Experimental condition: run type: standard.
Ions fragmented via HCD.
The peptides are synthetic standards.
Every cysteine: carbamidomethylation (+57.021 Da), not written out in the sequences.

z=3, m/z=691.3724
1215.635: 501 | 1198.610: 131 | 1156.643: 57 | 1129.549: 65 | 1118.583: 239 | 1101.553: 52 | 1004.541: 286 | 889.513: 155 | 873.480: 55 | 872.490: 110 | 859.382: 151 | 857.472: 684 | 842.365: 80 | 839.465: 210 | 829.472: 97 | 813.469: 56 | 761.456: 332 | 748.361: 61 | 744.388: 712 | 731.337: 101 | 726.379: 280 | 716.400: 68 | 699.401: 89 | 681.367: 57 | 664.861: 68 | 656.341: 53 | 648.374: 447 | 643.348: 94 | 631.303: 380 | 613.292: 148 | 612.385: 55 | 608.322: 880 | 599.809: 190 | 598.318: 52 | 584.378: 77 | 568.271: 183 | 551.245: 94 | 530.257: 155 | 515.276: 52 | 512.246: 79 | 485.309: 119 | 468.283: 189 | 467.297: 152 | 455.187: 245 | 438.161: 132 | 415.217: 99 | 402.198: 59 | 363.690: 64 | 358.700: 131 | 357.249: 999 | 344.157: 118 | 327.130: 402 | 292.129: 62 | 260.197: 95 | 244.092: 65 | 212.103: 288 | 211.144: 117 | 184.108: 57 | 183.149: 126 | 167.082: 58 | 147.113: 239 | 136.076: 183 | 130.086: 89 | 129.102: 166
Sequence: ASDKQTLLPNDQLYQPLK
Estimated probability: 0.99
Next best: none
Chemical formula: C92H150N24O30
Monoisotopic mass: 2071.0950 Da
Error: +0.2 ppm
Precursor neutral mass: 2071.095 Da
Residues whose order the peaks leave open: A1-K4
Interpreted peaks:
1215.635: 501 (y10) | 1198.610: 131 (y10-NH3) | 1156.643: 57 (?) | 1129.549: 65 (?) | 1118.583: 239 (y9) | 1101.553: 52 (y9-NH3) | 1004.541: 286 (y8) | 889.513: 155 (y7) | 873.480: 55 (?) | 872.490: 110 (y7-NH3) | 859.382: 151 (?) | 857.472: 684 (b8) | 842.365: 80 (?) | 839.465: 210 (b8-H2O) | 829.472: 97 (a8) | 813.469: 56 (?) | 761.456: 332 (y6) | 748.361: 61 (?) | 744.388: 712 (b7) | 731.337: 101 (internal-PNDQLY) | 726.379: 280 (b7-H2O) | 716.400: 68 (?) | 699.401: 89 (?) | 681.367: 57 (?) | 664.861: 68 (y11 2+) | 656.341: 53 (?) | 648.374: 447 (y5) | 643.348: 94 (?) | 631.303: 380 (b6) | 613.292: 148 (b6-H2O) | 612.385: 55 (?) | 608.322: 880 (y10 2+) | 599.809: 190 (y10-NH3 2+) | 598.318: 52 (?) | 584.378: 77 (?) | 568.271: 183 (internal-PNDQL) | 551.245: 94 (?) | 530.257: 155 (b5) | 515.276: 52 (?) | 512.246: 79 (b5-H2O) | 485.309: 119 (y4) | 468.283: 189 (y4-NH3) | 467.297: 152 (y4-H2O) | 455.187: 245 (internal-PNDQ) | 438.161: 132 (?) | 415.217: 99 (?) | 402.198: 59 (b4) | 363.690: 64 (b7-H2O 2+) | 358.700: 131 (?) | 357.249: 999 (y3) | 344.157: 118 (?) | 327.130: 402 (internal-PND) | 292.129: 62 (internal-YQ) | 260.197: 95 (y2) | 244.092: 65 (internal-DQ) | 212.103: 288 (internal-PN) | 211.144: 117 (internal-LP) | 184.108: 57 (internal-PN-CO) | 183.149: 126 (internal-LP-CO) | 167.082: 58 (?) | 147.113: 239 (y1) | 136.076: 183 (imm. Y) | 130.086: 89 (y1-NH3) | 129.102: 166 (y1-H2O)